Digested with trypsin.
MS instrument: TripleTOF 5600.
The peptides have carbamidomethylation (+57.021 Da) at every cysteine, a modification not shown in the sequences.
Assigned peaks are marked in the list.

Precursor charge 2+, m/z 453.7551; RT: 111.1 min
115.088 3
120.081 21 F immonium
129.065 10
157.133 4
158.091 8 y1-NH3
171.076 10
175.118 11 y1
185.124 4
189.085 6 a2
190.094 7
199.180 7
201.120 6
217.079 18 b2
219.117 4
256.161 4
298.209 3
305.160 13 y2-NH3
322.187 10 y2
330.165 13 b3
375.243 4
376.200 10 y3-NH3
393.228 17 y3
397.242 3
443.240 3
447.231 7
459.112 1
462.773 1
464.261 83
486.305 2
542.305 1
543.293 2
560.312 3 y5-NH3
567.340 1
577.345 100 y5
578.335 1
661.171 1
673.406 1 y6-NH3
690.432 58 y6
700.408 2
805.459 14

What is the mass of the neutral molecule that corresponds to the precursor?
Subtract 1.00728 from the m/z and multiply the result by 2: 905.496 Da.

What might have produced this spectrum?
SELAIAFR 0.85 / SELIAAFR 0.15

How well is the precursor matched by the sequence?
The theoretical m/z is 453.7558, which gives an error of -1.6 ppm.